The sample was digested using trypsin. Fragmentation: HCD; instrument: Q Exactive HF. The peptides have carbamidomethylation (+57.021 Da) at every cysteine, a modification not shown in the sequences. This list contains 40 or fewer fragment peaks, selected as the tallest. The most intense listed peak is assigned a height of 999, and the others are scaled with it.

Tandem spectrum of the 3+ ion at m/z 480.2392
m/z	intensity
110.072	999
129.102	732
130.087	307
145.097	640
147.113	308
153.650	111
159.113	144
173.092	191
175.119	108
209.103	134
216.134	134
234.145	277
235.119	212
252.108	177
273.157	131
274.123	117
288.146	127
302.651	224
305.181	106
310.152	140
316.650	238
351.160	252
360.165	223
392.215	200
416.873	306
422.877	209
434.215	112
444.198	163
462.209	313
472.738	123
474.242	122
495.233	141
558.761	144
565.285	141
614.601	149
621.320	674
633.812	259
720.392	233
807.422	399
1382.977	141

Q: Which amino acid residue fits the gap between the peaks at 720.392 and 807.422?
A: The residue matching the gap of 87.030 is serine (S), residue mass 87.032.

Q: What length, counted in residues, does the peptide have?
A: 14 residues.

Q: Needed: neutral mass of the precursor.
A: 1437.696 Da, which is the difference m/z − 1.00728 multiplied by 3.

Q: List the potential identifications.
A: TAHNAHSVTQSASK
Conf.: 0.99

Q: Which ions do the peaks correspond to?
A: 110.072 = immonium H | 129.102 = y1-H2O | 130.087 = y1-NH3 | 145.097 = a2 | 147.113 = y1 | 173.092 = b2 | 209.103 = AH internal | 216.134 = y2-H2O | 234.145 = y2 | 252.108 = HN internal | 302.651 = y6-NH3^2 | 305.181 = y3 | 310.152 = b3 | 316.650 = b6^2 | 351.160 = b7-H2O^2 | 360.165 = b7^2 | 392.215 = y4 | 422.877 = y12^3 | 474.242 = prec-H2O^3 | 495.233 = b5 | 558.761 = b11-H2O^2 | 565.285 = y11^2 | 621.320 = y6 | 633.812 = y12^2 | 720.392 = y7 | 807.422 = y8